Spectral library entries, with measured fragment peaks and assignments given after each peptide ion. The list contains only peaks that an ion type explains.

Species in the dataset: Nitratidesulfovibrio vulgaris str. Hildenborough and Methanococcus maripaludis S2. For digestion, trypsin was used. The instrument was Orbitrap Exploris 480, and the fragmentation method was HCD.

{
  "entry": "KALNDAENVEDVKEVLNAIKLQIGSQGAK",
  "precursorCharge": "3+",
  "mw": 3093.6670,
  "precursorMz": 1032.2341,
  "productMz": [101.0716, 129.1028, 147.1133, 275.1725, 313.2253, 542.2954, 547.2850, 613.3355, 660.3709, 742.3777, 770.4680, 778.3875, 788.4279, 827.9249, 856.4178, 884.4670, 901.5157, 948.5750, 955.4901, 965.8540, 977.0027, 977.5048, 989.5368, 1026.2256, 1026.5613, 1029.6125, 1070.6013, 1084.5347, 1097.6029, 1142.6991, 1154.1388, 1177.1667, 1199.5569, 1213.7438, 1218.1616, 1241.6888, 1274.7169, 1277.2124, 1298.6310, 1327.7822, 1334.7266, 1335.2266, 1391.7440, 1440.8462],
  "relInt": [0.15, 0.69, 0.15, 0.19, 0.14, 0.30, 0.35, 0.10, 0.26, 0.16, 0.14, 0.30, 0.30, 0.22, 0.11, 0.14, 0.49, 0.21, 0.16, 0.13, 0.16, 0.21, 0.11, 0.23, 1.00, 0.49, 0.16, 0.13, 0.18, 0.29, 0.16, 0.19, 0.28, 0.19, 0.12, 0.13, 0.11, 0.27, 0.30, 0.33, 0.10, 0.19, 0.20, 0.17],
  "ann": ["imm(Q)", "y1-H2O", "y1", "y3", "b3", "b5", "y6", "b6", "y7", "b7", "y15^2", "b14^2", "y8", "b15^2", "b8", "b16^2", "y9", "y18^2", "b9", "y27^3", "b18^2", "b18^2 isotope", "y28^3", "precursor-H2O^3", "precursor-NH3^3", "y10", "y20^2", "b10", "b20^2", "y11", "b21^2", "y22^2", "b11", "y12", "b22^2", "y23^2", "b23^2", "y24^2", "b12", "y13", "y25^2", "y25^2 isotope", "y26^2", "y14"]
}
ID confidence: 99%

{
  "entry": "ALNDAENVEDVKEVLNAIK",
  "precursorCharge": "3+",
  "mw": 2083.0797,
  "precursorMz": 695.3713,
  "productMz": [129.1026, 130.0866, 147.1133, 157.1339, 185.1288, 201.0873, 202.0824, 214.1194, 228.1356, 230.0779, 244.0936, 260.1977, 299.1721, 301.1145, 331.2341, 343.1637, 397.1764, 414.1978, 430.1573, 445.2794, 457.7874, 507.3250, 558.3619, 564.8363, 629.3587, 657.4297, 678.8946, 735.9138, 768.4680, 786.4752, 791.4310, 791.9286, 800.4347, 835.9539, 884.9592, 893.4691, 914.5685, 941.9774, 950.4898, 998.5229, 1013.6431, 1128.6621, 1239.6968, 1257.7086, 1356.7830, 1470.8182],
  "relInt": [0.11, 0.04, 0.11, 1.00, 0.36, 0.02, 0.04, 0.02, 0.05, 0.16, 0.04, 0.07, 0.07, 0.10, 0.05, 0.04, 0.04, 0.08, 0.09, 0.09, 0.04, 0.06, 0.10, 0.03, 0.08, 0.07, 0.08, 0.22, 0.02, 0.16, 0.08, 0.09, 0.24, 0.35, 0.04, 0.28, 0.13, 0.17, 0.63, 0.03, 0.09, 0.11, 0.03, 0.19, 0.04, 0.05],
  "ann": ["y1-H2O", "y1-NH3", "y1", "a2", "b2", "internal AE", "internal ND-CO", "internal NV", "internal LN", "internal ND", "internal EN", "y2", "b3", "internal NDA", "y3", "internal LND", "b4-NH3", "b4", "internal NDAE", "y4", "y8^2", "y9^2", "y5", "y10^2", "y11^2", "y6", "y12^2", "y13^2", "y7-H2O", "y7", "y14-H2O^2", "y14-NH3^2", "y14^2", "y15^2", "y16-NH3^2", "y16^2", "y8", "y17-NH3^2", "y17^2", "y18-NH3^2", "y9", "y10", "y11-H2O", "y11", "y12", "y13"]
}
ID confidence: 99%

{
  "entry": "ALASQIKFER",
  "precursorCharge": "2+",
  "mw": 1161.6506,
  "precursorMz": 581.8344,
  "productMz": [101.0710, 157.1338, 159.0766, 175.1194, 185.1286, 216.0982, 242.1882, 256.1658, 287.1355, 304.1622, 325.1903, 343.1978, 400.2228, 401.7311, 402.2256, 410.7387, 445.2522, 451.2299, 453.2455, 454.2540, 471.2563, 480.7679, 481.2598, 489.7724, 537.3115, 537.8063, 546.3149, 572.8275, 579.3257, 584.3383, 675.3813, 692.4101, 803.4438, 820.4690, 859.5082, 889.4924, 890.4756, 907.5018, 960.5340, 961.5114, 978.5384, 988.5483, 1091.6263],
  "relInt": [0.06, 0.66, 0.03, 0.16, 0.61, 0.08, 0.02, 0.18, 0.06, 0.06, 0.03, 0.06, 0.03, 0.07, 0.09, 0.04, 0.03, 0.26, 0.04, 0.49, 0.08, 0.13, 0.06, 0.88, 0.03, 0.02, 0.29, 0.13, 0.49, 0.03, 0.03, 0.41, 0.06, 0.30, 0.02, 0.03, 0.06, 0.68, 0.03, 0.09, 1.00, 0.03, 0.03],
  "ann": ["imm(Q)", "a2", "internal AS", "y1", "b2", "internal SQ", "internal IK", "b3", "y2-NH3", "y2", "b4-H2O", "b4", "internal LASQ", "y6-H2O^2", "y6-NH3^2", "y6^2", "y7-H2O^2", "y3", "b5-H2O", "y7^2", "b5", "y8-H2O^2", "y8-NH3^2", "y8^2", "y9-H2O^2", "y9-NH3^2", "y9^2", "precursor-H2O^2", "y4", "b6", "y5-NH3", "y5", "y6-NH3", "y6", "b8", "y7-H2O", "y7-NH3", "y7", "y8-H2O", "y8-NH3", "y8", "b9", "y9"]
}
ID confidence: 99%

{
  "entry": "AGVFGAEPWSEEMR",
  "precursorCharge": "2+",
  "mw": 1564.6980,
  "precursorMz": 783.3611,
  "productMz": [101.0713, 120.0812, 159.0930, 175.1204, 228.1350, 405.1765, 467.7092, 485.2457, 651.2821, 837.3653, 934.4122, 1045.4443, 1063.4547, 1134.4993, 1191.5126, 1338.5907],
  "relInt": [0.05, 0.15, 0.04, 0.04, 0.18, 0.07, 0.07, 0.03, 0.08, 0.05, 1.00, 0.04, 0.23, 0.16, 0.44, 0.18],
  "ann": ["a2", "imm(F)", "imm(W)", "y1", "b3", "internal FGAE", "y7^2", "b6-H2O", "y5", "y6", "y7", "y8-H2O", "y8", "y9", "y10", "y11"]
}
ID confidence: 99%

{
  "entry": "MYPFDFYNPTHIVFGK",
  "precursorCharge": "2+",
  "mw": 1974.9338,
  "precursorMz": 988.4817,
  "productMz": [110.0718, 120.0812, 129.1027, 136.0761, 204.1351, 217.1353, 245.1310, 267.1176, 278.1153, 295.1125, 351.2044, 360.1574, 450.2746, 507.2250, 792.8956, 832.9124, 841.4270, 898.5231, 979.4734, 1012.5611, 1175.6296, 1322.6979, 1437.7231, 1584.7905, 1681.8533],
  "relInt": [0.49, 0.26, 1.00, 0.46, 0.17, 0.19, 0.11, 0.41, 0.14, 0.12, 0.38, 0.44, 0.19, 0.15, 0.14, 0.10, 0.81, 0.49, 0.72, 0.33, 0.28, 0.16, 0.17, 0.10, 0.16],
  "ann": ["imm(H)", "imm(F)", "y1-H2O", "imm(Y)", "y2", "internal PF-CO", "internal PF", "a2", "internal YN", "b2", "y3", "internal PFD", "y4", "internal PFDF", "y13^2", "y14-NH3^2", "y14^2", "y8", "precursor-H2O^2", "y9", "y10", "y11", "y12", "y13", "y14"]
}
ID confidence: 99%